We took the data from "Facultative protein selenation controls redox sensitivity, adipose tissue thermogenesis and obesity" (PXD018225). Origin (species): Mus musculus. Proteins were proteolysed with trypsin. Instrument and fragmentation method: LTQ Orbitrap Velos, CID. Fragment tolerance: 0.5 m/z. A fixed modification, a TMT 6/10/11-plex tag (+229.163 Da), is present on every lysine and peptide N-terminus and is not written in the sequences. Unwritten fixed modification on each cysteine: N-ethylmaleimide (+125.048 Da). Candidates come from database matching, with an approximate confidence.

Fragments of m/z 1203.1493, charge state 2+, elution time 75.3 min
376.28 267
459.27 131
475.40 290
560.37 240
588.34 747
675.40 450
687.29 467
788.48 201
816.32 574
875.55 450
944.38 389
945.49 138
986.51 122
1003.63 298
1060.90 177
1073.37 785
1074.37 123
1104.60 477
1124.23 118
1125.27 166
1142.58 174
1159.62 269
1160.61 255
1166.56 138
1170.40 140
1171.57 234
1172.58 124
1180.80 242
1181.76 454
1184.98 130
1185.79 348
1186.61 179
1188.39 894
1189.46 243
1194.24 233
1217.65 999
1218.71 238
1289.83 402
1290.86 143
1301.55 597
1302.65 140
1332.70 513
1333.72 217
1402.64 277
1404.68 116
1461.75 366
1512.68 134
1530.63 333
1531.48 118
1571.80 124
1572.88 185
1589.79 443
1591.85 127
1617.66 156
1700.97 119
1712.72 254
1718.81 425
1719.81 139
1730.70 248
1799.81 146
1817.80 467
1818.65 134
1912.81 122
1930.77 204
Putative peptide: DNEVEQEDLTQSLSLVK (0.99)
Formula: C97[13C]8H175N23[15N]2O38; Calculated mass: 2404.2739 Da; Error: +4.2 ppm; Intensity explained: 77%; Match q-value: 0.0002; Source protein: A-kinase anchor protein 13 (Akap13, E9Q394); Taxon: Mus musculus; Observed mass: 2404.284 Da; Residues the ladder does not order: D1-N2, E3-V4
Marked peaks: y1 = 376.28, b2 = 459.27, y2 = 475.40, y3 = 588.34, y4 = 675.40, b4 = 687.29, y5 = 788.48, b5 = 816.32, y6 = 875.55, b6 = 944.38, b6 isotope = 945.49, y7-17 = 986.51, y7 = 1003.63, b7 = 1073.37, b7 isotope = 1074.37, y8 = 1104.60, b8-18 = 1170.40, b8 = 1188.39, b8 isotope = 1189.46, parent-18(2+) = 1194.24, y9 = 1217.65, y9 isotope = 1218.71, b9 = 1301.55, b9 isotope = 1302.65, y10 = 1332.70, y10 isotope = 1333.72, b10 = 1402.64, y11 = 1461.75, b11-18 = 1512.68, b11 = 1530.63, b11 isotope = 1531.48, y12-18 = 1571.80, y12-17 = 1572.88, y12 = 1589.79, b12 = 1617.66, b13-18 = 1712.72, y13 = 1718.81, y13 isotope = 1719.81, b13 = 1730.70, b14-18 = 1799.81, b14 or y14 = 1817.80, b15-18 = 1912.81, b15 = 1930.77